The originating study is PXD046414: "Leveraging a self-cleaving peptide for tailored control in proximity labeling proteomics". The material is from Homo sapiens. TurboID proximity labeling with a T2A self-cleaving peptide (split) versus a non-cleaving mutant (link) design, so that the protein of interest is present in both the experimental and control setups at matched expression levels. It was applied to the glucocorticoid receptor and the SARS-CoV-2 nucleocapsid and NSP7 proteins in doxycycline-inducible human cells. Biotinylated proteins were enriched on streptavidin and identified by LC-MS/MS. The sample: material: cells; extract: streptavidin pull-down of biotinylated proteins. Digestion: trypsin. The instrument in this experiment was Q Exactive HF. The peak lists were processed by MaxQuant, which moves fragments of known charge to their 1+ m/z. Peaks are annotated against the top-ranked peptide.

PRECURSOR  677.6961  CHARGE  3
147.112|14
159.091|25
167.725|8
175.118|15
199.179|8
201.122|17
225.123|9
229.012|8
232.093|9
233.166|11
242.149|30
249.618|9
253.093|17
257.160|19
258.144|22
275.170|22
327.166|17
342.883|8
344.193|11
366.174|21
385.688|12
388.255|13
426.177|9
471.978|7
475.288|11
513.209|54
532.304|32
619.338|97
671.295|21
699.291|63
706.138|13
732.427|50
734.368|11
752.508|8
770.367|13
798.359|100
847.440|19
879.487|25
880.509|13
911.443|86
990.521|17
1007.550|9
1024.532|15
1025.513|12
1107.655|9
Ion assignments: 798.359 -> b6, 619.338 -> y6, 911.443 -> b7, 699.291 -> b5, 513.209 -> b4, 732.427 -> y7, 532.304 -> y5, 242.149 -> LQ internal, 159.091 -> imm. W, 879.487 -> y8, 258.144 -> y2-NH3, 275.170 -> y2, 366.174 -> b3, 671.295 -> a5, 257.160 -> y2-H2O, 847.440 -> b7-CH4SO, 201.122 -> IS internal, 990.521 -> y9-NH3, 253.093 -> b2, 1024.532 -> b8, 147.112 -> y1, 388.255 -> y3, 770.367 -> a6, 475.288 -> y4, 232.093 -> SGS internal, 1007.550 -> y9
Peptide matches:
1. DHLM(ox)WVLLQFISGSIQK (prob. 0.99)
PTMs: oxidation on M4
Elemental formula: C94H147N23O25S
Calculated mass: 2030.0659 Da
Share of listed intensity explained: 81%
Bond coverage: 15 of 16
Taxon: Homo sapiens
Precursor neutral mass: 2030.066 Da
Stretches of unproven order: D1-H2